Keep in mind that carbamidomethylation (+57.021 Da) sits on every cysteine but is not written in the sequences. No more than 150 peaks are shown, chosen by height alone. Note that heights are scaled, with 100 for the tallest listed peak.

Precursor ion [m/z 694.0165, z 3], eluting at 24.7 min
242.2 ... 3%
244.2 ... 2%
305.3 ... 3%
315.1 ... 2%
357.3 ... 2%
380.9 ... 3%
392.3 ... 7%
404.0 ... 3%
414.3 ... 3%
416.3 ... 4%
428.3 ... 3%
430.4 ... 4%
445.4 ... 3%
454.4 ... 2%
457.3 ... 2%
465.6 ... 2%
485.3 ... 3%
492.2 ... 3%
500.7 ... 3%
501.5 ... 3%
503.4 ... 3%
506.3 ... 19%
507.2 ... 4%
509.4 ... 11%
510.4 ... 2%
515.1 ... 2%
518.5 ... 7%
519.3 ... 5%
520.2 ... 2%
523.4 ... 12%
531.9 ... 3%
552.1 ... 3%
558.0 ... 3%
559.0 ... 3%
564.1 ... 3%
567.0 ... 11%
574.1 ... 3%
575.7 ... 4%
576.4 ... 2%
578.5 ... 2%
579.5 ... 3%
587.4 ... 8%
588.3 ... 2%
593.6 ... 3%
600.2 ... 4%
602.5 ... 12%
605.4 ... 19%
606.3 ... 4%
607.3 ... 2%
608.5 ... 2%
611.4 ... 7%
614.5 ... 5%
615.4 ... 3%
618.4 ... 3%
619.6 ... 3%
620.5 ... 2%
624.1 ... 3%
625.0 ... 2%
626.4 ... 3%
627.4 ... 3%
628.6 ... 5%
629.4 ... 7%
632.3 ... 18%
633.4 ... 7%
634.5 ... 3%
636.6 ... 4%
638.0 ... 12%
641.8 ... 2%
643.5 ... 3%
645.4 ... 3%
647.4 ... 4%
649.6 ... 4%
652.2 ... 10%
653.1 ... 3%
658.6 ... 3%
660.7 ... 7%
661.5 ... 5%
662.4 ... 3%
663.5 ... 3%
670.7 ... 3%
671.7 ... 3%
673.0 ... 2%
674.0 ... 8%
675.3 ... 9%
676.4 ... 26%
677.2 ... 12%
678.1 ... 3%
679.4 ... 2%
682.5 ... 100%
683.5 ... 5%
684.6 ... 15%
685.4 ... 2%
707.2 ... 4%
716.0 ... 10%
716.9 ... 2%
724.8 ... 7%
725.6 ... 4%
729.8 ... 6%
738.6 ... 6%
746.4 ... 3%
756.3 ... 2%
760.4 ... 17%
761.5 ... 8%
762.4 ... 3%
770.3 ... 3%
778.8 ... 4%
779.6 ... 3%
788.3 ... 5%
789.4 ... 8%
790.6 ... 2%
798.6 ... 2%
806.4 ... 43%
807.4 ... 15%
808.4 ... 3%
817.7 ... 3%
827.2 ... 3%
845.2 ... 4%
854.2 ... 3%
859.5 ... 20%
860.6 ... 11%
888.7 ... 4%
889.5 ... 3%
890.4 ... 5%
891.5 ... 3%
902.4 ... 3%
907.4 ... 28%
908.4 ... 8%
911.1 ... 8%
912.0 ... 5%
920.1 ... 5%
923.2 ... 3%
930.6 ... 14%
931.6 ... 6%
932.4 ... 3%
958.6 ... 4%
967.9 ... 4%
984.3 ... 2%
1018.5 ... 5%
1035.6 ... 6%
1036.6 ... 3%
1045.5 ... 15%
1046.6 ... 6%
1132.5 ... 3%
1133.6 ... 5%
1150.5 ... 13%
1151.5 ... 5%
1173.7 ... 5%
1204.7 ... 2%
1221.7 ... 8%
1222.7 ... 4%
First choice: LKDAGFQVADQTNSVNSSAK, 99%
Molecular formula: C87H142N26O33
Calculated monoisotopic mass: 2079.0233 Da
Bonds covered: 15 of 19
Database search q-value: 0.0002
From protein: Murein polymerase (ponA2, A0A5R1Z6W3)
Position in protein: 718-737
Species: Mycobacterium tuberculosis
Order not shown by the fragments: L1-K2, N13-S14, S18-K20
What each peak is: 806.4 is y8, 907.4 is y9, 859.5 is b8, 506.3 is y5, 605.4 is y6, 632.3 is b6, 760.4 is b7, 1045.5 is b10, 807.4 is y8 isotope, 930.6 is b9, 1150.5 is y11, 602.5 is y12-H2O 2+, 638.0 is b12 2+, 523.4 is b10 2+, 509.4 is y10-H2O 2+, 567.0 is y11-H2O 2+, 860.6 is b8 isotope, 716.0 is y14-H2O 2+, 675.3 is y7-NH3, 587.4 is b11 2+ or y6-H2O, 789.4 is y8-NH3 or y15-H2O 2+, 911.1 is y18-H2O 2+, 908.4 is y9 isotope, 761.5 is b7 isotope, 1221.7 is y12, 633.4 is b6 isotope, 392.3 is y4, 1046.6 is b10 isotope, 1035.6 is y10, 931.6 is b9 isotope, 1151.5 is y11 isotope, 1173.7 is b11, 606.3 is y6 isotope, 507.2 is y5 isotope, 1222.7 is y12 isotope, 1036.6 is y10 isotope, 428.3 is b4, 485.3 is b5, 242.2 is b2, 305.3 is y3, 357.3 is b3

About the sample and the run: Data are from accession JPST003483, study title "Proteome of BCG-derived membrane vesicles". In terms of species, the sample is from Mycobacterium tuberculosis variant bovis BCG. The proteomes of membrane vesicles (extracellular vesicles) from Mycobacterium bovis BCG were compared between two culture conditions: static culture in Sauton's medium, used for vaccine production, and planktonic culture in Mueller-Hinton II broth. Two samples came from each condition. Sample details: strain: BCG; material: membrane vesicles; extract: SDS-PAGE in-gel tryptic digest. Digestion: trypsin. Acquisition was done on LTQ Orbitrap Velos Pro. Fragment tolerance: 0.5 m/z.